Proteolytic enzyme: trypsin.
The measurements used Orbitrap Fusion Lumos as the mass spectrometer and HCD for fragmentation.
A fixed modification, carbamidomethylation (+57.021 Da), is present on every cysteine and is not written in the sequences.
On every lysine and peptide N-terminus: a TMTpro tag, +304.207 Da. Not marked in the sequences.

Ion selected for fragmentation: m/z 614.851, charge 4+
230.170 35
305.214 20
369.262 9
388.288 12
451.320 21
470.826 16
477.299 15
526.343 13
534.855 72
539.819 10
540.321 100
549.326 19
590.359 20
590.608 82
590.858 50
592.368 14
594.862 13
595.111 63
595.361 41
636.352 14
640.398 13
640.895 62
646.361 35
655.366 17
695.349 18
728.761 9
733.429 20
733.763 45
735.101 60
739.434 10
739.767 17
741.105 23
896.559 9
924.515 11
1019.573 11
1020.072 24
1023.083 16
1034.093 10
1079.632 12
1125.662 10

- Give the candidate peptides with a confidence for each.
  KSEGS(ph)PNQGKK [probable]

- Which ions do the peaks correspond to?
  b5-H3PO4²⁺ 540.321 | y4²⁺ 534.855 | y1 451.320 | precursor-H3PO4⁴⁺ 590.359 | cleaved tag 305.214 | y3²⁺ 470.826 | b3²⁺ 477.299 | y4-NH3²⁺ 526.343 | y6²⁺ 640.398 | b5-H3PO4 1079.632 | b1²⁺ 369.262

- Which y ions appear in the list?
  y1, y3, y4 and y6.